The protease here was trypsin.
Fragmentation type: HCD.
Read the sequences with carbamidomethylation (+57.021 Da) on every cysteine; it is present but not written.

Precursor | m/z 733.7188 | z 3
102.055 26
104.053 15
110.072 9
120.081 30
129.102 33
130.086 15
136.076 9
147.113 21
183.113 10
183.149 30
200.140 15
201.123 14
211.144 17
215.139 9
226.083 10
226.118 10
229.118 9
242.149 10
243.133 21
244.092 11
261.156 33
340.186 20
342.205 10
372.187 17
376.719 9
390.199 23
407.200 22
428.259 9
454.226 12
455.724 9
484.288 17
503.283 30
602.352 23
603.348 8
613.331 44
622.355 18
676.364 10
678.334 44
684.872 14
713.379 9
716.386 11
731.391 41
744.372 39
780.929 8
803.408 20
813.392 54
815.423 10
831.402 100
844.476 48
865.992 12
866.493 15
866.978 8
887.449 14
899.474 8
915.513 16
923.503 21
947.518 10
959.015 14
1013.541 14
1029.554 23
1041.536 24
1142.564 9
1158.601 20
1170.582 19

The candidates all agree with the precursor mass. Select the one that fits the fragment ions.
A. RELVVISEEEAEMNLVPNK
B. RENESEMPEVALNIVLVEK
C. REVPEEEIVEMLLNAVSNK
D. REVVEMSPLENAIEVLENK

D, namely REVVEMSPLENAIEVLENK. Count of matched b and y ions: 2 for A, 1 for B, 2 for C and 18 for D.

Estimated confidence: 99%
Peak labels: 147.113: y1; 261.156: y2; 390.199: y3; 503.283: y4; 602.352: y5; 731.391: y6; 844.476: y7; 915.513: y8; 1029.554: y9; 1158.601: y10; 684.872: y12(2+); 484.288: b4; 613.331: b5; 744.372: b6; 831.402: b7; 1041.536: b9; 1170.582: b10; 678.334: b12(2+); 129.102: y1-H2O; 130.086: y1-NH3; 372.187: y3-H2O; 713.379: y6-H2O; 676.364: y12-NH3(2+); 813.392: b7-H2O; 407.200: b7-H2O(2+); 455.724: b8-H2O(2+); 803.408: a7; 1013.541: a9; 183.149: int. PL-CO; 201.123: int. EV-CO; 211.144: int. PL; 215.139: int. LE-CO; 226.083: int. EN-H2O; 229.118: int. EV; 243.133: int. LE; 244.092: int. EN; 340.186: int. PLE; 342.205: int. IEV; 454.226: int. PLEN; 102.055: immonium E; 104.053: immonium M